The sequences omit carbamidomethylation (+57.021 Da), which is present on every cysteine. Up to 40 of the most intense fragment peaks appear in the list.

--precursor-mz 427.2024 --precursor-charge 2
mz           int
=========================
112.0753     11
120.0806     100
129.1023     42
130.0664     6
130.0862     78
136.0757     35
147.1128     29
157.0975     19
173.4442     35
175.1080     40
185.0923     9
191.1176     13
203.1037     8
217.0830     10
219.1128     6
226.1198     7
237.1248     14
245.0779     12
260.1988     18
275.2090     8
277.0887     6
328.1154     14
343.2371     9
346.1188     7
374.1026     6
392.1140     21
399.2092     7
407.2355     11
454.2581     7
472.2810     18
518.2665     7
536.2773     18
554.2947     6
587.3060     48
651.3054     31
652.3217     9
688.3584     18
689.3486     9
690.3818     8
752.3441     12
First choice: TTDEM(+15.99)IK (very strong, 98%)
Modified residues: oxidation on M5
Precursor error: +0.4 ppm
Cleavages seen: 6 of 6
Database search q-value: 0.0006
Organism: Fusobacterium nucleatum
Measured neutral mass: 852.390 Da
Annotated peaks: 129.1023 [y1-H2O], 130.0862 [y1-NH3], 147.1128 [y1], 175.1080 [a2], 185.0923 [b2-H2O], 203.1037 [b2], 260.1988 [y2], 343.2371 [y3-CH4SO], 374.1026 [DEM(+15.99)-H2O internal], 392.1140 [DEM(+15.99) internal], 407.2355 [y3], 472.2810 [y4-CH4SO], 518.2665 [y4-H2O], 536.2773 [y4], 587.3060 [y5-CH4SO], 651.3054 [y5], 688.3584 [y6-CH4SO], 752.3441 [y6]

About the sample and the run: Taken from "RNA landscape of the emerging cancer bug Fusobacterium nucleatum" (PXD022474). organism=Fusobacterium nucleatum subsp. nucleatum ATCC 23726. Sample details: strain: ATCC 23726. Protease: trypsin. Fragment spectra were generated by HCD and measured on Orbitrap Fusion.